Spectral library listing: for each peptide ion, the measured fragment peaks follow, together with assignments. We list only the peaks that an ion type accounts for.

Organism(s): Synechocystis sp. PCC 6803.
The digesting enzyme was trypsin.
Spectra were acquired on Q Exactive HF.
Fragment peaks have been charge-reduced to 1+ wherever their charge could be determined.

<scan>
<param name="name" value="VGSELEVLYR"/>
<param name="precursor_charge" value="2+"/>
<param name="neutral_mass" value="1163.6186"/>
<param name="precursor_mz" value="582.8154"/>
<mz>117.066 129.102 136.076 145.061 157.097 175.119 189.087 199.071 217.082 226.118 243.134 244.129 256.092 274.103 338.182 355.160 373.172 451.266 550.334 679.377 792.461 903.491 921.503 1008.535 1065.557</mz>
<height>0.04 0.17 0.20 0.08 0.36 0.15 0.08 0.04 0.26 0.06 0.10 0.17 0.11 0.12 0.19 0.07 0.07 0.23 0.54 1.00 0.80 0.06 0.21 0.53 0.86</height>
<label>"int. GS-CO" "a2+" "Y immonium" "int. GS" "b2+" "y1+" "int. SE-CO" "int. SE-H2O" "int. SE" "b3-H2O+" "int. EL" "b3+" "int. GSE-H2O" "int. GSE" "y2+" "b4-H2O+" "b4+" "y3+" "y4+" "y5+" "y6+" "y7-H2O+" "y7+" "y8+" "y9+"</label>
</scan>
Probability: 0.99

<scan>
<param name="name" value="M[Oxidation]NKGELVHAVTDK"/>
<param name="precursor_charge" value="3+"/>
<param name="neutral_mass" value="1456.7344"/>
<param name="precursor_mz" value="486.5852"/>
<mz>104.053 110.071 129.102 130.086 147.113 187.071 198.087 201.123 209.103 215.139 243.134 262.086 262.139 300.155 308.171 335.680 363.187 385.213 433.241 462.255 463.232 533.292 534.788 576.244 598.834 661.333 670.351 689.329 724.397 788.398 996.491 1457.740</mz>
<height>0.13 0.62 1.00 0.36 0.48 0.04 0.04 0.05 0.09 0.22 0.12 0.05 0.30 0.09 0.05 0.10 0.15 0.05 0.05 0.09 0.05 0.34 0.09 0.06 0.04 0.03 0.25 0.12 0.07 0.13 0.10 0.16</height>
<label>"M immonium" "H immonium" "y1-H2O+" "y1-NH3+" "y1+" "int. GE" "b2-CH4SO+" "int. VT" "int. HA" "int. EL-CO" "int. EL" "b2+" "y2+" "int. GEL" "int. VHA" "y6++" "y3+" "y7++" "y8-NH3++" "y4+" "b8++" "y5+" "y10++" "b5+" "y11++" "a6+" "y6+" "b6+" "b7-CH4SO+" "b7+" "b9+" "p+"</label>
</scan>
Probability: 0.99

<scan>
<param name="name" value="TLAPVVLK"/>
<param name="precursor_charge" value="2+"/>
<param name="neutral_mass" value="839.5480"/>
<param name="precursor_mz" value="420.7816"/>
<mz>129.102 130.086 141.102 147.113 169.097 187.144 197.128 215.139 260.197 268.165 278.196 286.176 296.196 359.265 367.233 409.280 555.386 626.423 739.506</mz>
<height>0.04 0.01 0.03 0.09 0.03 1.00 0.09 0.34 0.06 0.08 0.03 0.03 0.11 0.07 0.11 0.04 0.27 0.40 0.02</height>
<label>"y1-H2O+" "y1-NH3+" "int. AP-CO" "y1+" "int. AP" "a2+" "b2-H2O+" "b2+" "y2+" "b3-H2O+" "y5++" "b3+" "int. PVV" "y3+" "int. APVV" "int. PVVL" "y5+" "y6+" "y7+"</label>
</scan>
Probability: 0.99

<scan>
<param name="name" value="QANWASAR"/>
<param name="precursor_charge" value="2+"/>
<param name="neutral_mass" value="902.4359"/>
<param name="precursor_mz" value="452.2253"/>
<mz>101.071 112.087 158.092 159.091 172.108 175.119 182.092 183.076 200.103 246.156 287.142 296.135 297.119 316.161 333.188 404.225 483.198 590.304 687.321 704.347 775.383</mz>
<height>0.10 0.12 0.04 0.36 0.22 0.28 0.36 0.13 0.15 0.05 0.04 0.12 0.15 0.04 0.59 1.00 0.03 0.53 0.06 0.80 0.22</height>
<label>"a1+" "R-NH3 immonium" "y1-NH3+" "W immonium" "a2+" "y1+" "b2-H2O+" "b2-NH3+" "b2+" "y2+" "y5-NH3++" "b3-H2O+" "b3-NH3+" "y3-NH3+" "y3+" "y4+" "b4-NH3+" "y5+" "y6-NH3+" "y6+" "y7+"</label>
</scan>
Probability: 0.99